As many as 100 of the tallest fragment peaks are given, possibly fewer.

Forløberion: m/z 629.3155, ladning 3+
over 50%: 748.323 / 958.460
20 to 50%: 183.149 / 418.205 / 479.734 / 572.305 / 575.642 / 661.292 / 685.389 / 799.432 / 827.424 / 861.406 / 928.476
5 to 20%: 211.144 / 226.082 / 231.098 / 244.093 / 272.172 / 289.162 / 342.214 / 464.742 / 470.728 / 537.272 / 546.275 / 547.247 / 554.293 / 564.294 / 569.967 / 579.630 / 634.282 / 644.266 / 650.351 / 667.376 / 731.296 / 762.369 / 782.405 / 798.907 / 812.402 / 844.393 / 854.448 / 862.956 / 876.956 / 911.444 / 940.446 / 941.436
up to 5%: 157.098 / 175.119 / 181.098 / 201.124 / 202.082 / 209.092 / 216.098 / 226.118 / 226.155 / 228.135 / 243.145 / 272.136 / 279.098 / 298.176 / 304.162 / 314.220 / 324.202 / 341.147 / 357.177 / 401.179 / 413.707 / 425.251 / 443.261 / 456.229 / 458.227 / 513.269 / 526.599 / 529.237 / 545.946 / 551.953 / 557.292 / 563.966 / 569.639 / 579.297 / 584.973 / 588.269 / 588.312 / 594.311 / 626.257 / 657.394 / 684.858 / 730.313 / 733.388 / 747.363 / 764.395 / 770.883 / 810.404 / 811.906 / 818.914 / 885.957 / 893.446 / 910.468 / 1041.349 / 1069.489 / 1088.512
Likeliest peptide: KNVTELNEPLSNEERN
Estimated probability: 99%
Molecular formula: C77H128N24O31
Intensity explained: 71%
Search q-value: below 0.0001
Protein match: 14-3-3 protein gamma (Ywhag, P61982)
Residues: 28-43
Organism: Mus musculus
Precursor neutral mass: 1884.925 Da
Stretches of unproven order: K1-N2, R15-N16
Assigned peaks:
mz,ion
183.149,int PL-CO
201.124,int VT
202.082,int SN
211.144,int PL
216.098,int NE-CO
226.082,int NE-H2O
226.118,b2-NH3
228.135,int LN
231.098,int TE
243.145,b2
244.093,int NE
272.136,y2-NH3
289.162,y2
298.176,int PLS
314.220,a3
324.202,b3-H2O
341.147,int NEP
342.214,b3
357.177,int ELN
401.179,y3-NH3
418.205,y3
425.251,b4-H2O
443.261,b4
456.229,b8-NH3++
458.227,int TELN
464.742,b8++
470.728,y8-H2O++
479.734,y8++
513.269,b9++
529.237,y4-H2O
547.247,y4
554.293,b5-H2O
572.305,b5
644.266,y5-NH3
657.394,a6
661.292,y5
667.376,b6-H2O
685.389,b6
730.313,y6-H2O
731.296,y6-NH3
748.323,y6
782.405,b7-NH3
799.432,b7
861.406,y7
910.468,b8-H2O
911.444,b8-NH3
928.476,b8
940.446,y8-H2O
941.436,y8-NH3
958.460,y8
1069.489,y9-H2O

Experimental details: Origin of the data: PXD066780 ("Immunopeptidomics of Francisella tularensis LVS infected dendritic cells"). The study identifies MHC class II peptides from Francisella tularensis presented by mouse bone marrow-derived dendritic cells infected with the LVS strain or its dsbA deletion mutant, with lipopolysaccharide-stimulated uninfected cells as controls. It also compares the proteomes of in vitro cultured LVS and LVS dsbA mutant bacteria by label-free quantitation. No enzymatic digestion preceded the measurement of these peptides. The instrument used was Q Exactive.